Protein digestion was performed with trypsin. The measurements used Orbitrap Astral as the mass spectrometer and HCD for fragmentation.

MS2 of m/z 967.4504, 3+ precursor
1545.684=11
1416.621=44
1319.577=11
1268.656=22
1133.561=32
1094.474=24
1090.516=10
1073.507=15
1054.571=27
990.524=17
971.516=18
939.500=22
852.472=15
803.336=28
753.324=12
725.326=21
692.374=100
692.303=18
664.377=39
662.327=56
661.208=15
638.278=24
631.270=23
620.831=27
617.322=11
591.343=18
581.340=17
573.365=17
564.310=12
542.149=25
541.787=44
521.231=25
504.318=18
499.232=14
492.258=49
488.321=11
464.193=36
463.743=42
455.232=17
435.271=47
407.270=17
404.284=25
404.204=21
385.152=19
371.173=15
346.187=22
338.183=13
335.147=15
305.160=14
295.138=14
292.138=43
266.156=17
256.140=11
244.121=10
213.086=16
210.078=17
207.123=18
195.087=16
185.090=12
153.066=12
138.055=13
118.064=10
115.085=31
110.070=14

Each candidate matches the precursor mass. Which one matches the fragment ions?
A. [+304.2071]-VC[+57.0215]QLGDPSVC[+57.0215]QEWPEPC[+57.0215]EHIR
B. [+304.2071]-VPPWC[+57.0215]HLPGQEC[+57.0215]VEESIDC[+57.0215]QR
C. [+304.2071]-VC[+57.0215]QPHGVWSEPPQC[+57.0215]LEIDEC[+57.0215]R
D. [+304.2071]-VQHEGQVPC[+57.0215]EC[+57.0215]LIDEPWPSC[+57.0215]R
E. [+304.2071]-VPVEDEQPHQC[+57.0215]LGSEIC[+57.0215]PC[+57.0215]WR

Choice C ([+304.2071]-VC[+57.0215]QPHGVWSEPPQC[+57.0215]LEIDEC[+57.0215]R). Totals of matched b and y ions: 3 for A, 1 for B, 14 for C, 3 for D and 2 for E.

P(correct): 99%
Ions assigned:
imm. H: 110.070
y2: 335.147
b1: 404.284
b5-17^2: 455.232
b5^2: 463.743
y3: 464.193
b6^2: 492.258
PQC[+57.0215]L internal: 499.232
b7^2: 541.787
b2: 564.310
a3: 664.377
y5: 692.303
b3: 692.374
PPQC[+57.0215]LE internal: 725.326
y6-18: 803.336
y8: 1094.474
b8: 1268.656
y10: 1319.577
y11: 1416.621
y12: 1545.684